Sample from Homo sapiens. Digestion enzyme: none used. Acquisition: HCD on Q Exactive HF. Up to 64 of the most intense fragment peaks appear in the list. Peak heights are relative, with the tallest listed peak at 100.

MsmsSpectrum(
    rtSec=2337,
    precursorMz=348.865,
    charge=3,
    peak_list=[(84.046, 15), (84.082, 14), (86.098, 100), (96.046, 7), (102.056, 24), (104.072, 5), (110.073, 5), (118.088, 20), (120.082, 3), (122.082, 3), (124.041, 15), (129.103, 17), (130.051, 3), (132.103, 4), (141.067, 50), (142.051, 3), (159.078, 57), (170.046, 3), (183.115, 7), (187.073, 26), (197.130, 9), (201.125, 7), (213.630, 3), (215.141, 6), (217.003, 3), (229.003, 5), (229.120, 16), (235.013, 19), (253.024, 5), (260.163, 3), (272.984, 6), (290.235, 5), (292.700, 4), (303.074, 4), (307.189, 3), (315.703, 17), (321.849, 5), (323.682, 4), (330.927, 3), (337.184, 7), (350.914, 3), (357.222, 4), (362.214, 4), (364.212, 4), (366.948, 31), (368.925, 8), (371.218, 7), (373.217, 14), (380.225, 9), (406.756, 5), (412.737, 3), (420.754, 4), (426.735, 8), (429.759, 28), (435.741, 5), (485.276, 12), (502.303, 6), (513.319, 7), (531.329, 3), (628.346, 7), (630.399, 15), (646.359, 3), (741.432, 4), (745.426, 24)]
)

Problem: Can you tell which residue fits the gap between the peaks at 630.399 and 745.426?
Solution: With a residue mass of 115.027, aspartate (D) matches the gap of 115.027.

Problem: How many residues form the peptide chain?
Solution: 9 residues.

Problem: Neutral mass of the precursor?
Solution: Mass (neutral) 1043.573 Da, computed as (m/z − 1.00728) × 3.

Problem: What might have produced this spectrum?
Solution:
  GEIDKRVEV [0.99]

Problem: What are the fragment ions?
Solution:
ion	m/z
immonium E-H2O	84.046
immonium K-NH3	84.082
immonium L/I	86.098
immonium E	102.056
y1	118.088
a2	159.078
b2	187.073
y2-H2O	229.120
y5-NH3^2	307.189
y5^2	315.703
int. IDK	357.222
y6-H2O^2	364.212
y6^2	373.217
y7-H2O^2	420.754
y7^2	429.759
y4-NH3	485.276
y4	502.303
int. IDKR	513.319
y5	630.399
y6	745.426

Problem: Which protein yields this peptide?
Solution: Cytoplasmic polyadenylation element-binding protein 4 (CPEB4, Q17RY0), residues 649 to 657.

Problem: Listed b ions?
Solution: b2.